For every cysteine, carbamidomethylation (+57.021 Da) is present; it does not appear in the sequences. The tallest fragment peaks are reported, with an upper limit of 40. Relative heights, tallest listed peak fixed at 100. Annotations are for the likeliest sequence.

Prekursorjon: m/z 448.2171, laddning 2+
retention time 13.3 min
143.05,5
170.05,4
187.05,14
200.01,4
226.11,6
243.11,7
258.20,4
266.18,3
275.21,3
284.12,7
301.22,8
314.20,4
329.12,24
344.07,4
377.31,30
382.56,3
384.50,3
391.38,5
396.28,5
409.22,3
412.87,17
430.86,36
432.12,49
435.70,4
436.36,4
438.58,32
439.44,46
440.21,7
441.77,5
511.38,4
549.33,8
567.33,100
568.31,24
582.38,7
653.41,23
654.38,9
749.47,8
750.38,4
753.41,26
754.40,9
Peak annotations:
- 284.12: y2+ +HK
- 567.33: y5+ +PGE
- 753.41: y7+ +GE
- 377.31: y7++
- 412.87: y8++ +A
- 143.05: b2+ +AA
- 200.01: b3+ +G
- 329.12: b4+ +E
- 749.47: b8+
- 266.18: y2-H2O+
- 396.28: y3-NH3+
- 549.33: y5-H2O+
- 301.22: a4+
- 439.44: p-H2O++
- 568.31: y5+ iso1
- 750.38: b8+ iso1
- 754.40: y7+ iso1
Interpretation: AAGEPGEHK
Estimated probability: 0.99
Other contenders: none in contention
Modified residues: none | Elemental formula: C37H58N12O14 | Precursor error: +0.1 ppm | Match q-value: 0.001 | Observed mass: 894.420 Da | Order taken from the database: P5-E7

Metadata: The sample analysed here came from Mycobacterium tuberculosis variant bovis BCG. Cleaved with trypsin. Run on LTQ Orbitrap Velos Pro. Fragment masses are of low resolution, good to about 0.5 m/z.